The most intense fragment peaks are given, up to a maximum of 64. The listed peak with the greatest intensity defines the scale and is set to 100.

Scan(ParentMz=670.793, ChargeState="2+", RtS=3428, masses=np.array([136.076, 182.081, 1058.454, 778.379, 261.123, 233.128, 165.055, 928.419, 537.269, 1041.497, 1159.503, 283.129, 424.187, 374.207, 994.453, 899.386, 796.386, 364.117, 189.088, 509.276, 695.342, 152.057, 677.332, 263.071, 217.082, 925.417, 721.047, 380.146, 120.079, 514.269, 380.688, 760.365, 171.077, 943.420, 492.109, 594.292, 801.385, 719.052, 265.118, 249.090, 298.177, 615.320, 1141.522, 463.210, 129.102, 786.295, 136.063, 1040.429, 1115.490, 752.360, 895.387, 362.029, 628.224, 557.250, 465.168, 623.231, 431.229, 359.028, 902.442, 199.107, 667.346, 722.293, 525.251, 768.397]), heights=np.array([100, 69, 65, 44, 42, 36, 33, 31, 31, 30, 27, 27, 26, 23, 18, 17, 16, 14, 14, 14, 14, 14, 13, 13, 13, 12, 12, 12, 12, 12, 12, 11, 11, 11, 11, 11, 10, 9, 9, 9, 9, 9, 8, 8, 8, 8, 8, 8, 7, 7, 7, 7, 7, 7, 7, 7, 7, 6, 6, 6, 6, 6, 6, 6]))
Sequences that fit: {"YPYLGTTM(+15.99)DTY": "possible", "PYYLGTTM(+15.99)DTY": "possible"}
Neutral mass: 1339.571 Da
Peak labels for the first candidate: 136.076 [Imm-Y] | 182.081 [y1] | 189.088 [internal DT-CO] | 217.082 [internal DT] | 233.128 [a2] | 249.090 [internal TM(+15.99)] | 261.123 [b2] | 263.071 [internal M(+15.99)D] | 265.118 [y2-H2O] | 283.129 [y2] | 364.117 [internal TM(+15.99)D] | 374.207 [internal PYL] | 380.146 [y3-H2O] | 424.187 [b3] | 431.229 [internal PYLG] | 465.168 [internal TTM(+15.99)D] | 509.276 [a4] | 537.269 [b4] | 594.292 [b5] | 628.224 [y5-H2O] | 667.346 [a6] | 677.332 [b6-H2O] | 695.342 [b6] | 768.397 [a7] | 778.379 [b7-H2O] | 786.295 [y7-H2O] | 796.386 [b7] | 899.386 [y8-H2O] | 925.417 [b8-H2O] | 943.420 [b8] | 994.453 [b9-CH4SO] | 1040.429 [b9-H2O] | 1058.454 [b9] | 1159.503 [b10]

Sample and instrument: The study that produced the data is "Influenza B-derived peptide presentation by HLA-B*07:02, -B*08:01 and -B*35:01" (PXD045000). Source species: Homo sapiens. Recorded for this sample: strain: C1R.B*35:01; material: B-lymphoblastoid cells; genotype: transfected with HLA-B*35:01; treatment: uninfected; extract: HLA class I peptides immunopurified with W6/32 antibody; fraction: pool 2. Sample preparation did not include digestion with a protease. Instrument for these spectra: Q Exactive.